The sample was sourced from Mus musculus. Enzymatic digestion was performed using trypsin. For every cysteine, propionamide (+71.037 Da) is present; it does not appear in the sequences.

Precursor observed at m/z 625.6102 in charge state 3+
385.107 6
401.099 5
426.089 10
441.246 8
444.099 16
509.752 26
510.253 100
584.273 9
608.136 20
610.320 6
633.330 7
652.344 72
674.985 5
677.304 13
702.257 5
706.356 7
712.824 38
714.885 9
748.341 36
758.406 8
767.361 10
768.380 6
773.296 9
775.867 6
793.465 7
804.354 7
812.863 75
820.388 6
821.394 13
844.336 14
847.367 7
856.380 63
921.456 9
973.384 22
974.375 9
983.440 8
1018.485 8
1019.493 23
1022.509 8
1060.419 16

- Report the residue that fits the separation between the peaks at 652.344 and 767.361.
  The interval measures 115.017 and matches aspartate (D), residue mass 115.027.

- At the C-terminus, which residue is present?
  Residue: lysine (K).

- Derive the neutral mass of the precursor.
  Evaluating 3 × (m/z − 1.00728) gives 1873.809 Da.

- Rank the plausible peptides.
    YSEAAADREDDPNFFK (99%)

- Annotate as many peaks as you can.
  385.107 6 unknown
401.099 5 unknown
426.089 10 unknown
441.246 8 y3+
444.099 16 unknown
509.752 26 unknown
510.253 100 unknown
584.273 9 y9++
608.136 20 unknown
610.320 6 unknown
633.330 7 unknown
652.344 72 y5+
674.985 5 unknown
677.304 13 y11++
702.257 5 unknown
706.356 7 unknown
712.824 38 y12++
714.885 9 unknown
748.341 36 y13++
758.406 8 unknown
767.361 10 y6+
768.380 6 unknown
773.296 9 unknown
775.867 6 unknown
793.465 7 unknown
804.354 7 y14-NH3++
812.863 75 y14++
820.388 6 unknown
821.394 13 unknown
844.336 14 unknown
847.367 7 unknown
856.380 63 y15++
921.456 9 unknown
973.384 22 unknown
974.375 9 unknown
983.440 8 unknown
1018.485 8 unknown
1019.493 23 unknown
1022.509 8 unknown
1060.419 16 unknown

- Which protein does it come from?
  Glutamate dehydrogenase 1, mitochondrial (Glud1, P26443), residues 53 to 68.

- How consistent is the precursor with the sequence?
  The calculated m/z comes out at 625.6112, for an error of -1.7 ppm.